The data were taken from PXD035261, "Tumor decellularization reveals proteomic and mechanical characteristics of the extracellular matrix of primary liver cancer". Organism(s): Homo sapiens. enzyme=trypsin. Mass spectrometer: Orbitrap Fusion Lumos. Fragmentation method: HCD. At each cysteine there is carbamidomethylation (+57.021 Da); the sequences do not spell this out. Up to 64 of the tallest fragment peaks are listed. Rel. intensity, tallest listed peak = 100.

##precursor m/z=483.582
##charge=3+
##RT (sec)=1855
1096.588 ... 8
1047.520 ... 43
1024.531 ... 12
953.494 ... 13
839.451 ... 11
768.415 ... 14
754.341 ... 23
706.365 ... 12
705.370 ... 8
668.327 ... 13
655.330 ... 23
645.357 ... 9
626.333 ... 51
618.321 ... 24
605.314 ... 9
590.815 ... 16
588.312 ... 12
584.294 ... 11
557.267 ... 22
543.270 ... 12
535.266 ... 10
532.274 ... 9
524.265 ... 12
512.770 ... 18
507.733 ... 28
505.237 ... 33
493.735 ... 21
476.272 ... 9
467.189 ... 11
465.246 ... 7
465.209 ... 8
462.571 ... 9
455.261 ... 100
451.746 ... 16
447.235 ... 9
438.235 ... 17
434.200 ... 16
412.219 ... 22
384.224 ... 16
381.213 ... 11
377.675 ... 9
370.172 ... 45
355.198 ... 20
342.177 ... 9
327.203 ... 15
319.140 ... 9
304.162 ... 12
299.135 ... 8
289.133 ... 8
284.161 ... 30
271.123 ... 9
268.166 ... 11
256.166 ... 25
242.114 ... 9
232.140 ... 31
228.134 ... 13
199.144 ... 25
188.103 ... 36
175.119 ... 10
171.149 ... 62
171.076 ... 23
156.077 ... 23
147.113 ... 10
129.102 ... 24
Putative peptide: ICKPGFQLASDGR, firm, 99%
Calculated mass: 1447.7242 Da; Explained intensity: 16%; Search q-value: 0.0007; From protein: Fibrillin-1 (FBN1, P35555); Position in protein: 597-609; Species: Homo sapiens; Peptide ends: one end was not made by the enzyme; Order not fixed by the main ion series: P4-Q7, S10-D11
Marked peaks: y10 = 1047.520; y5 = 505.237; y2 = 232.140; y6 = 618.321; y4 = 434.200; y12(2+) = 668.327; y11(2+) = 588.312; y10(2+) = 524.265; y1 = 175.119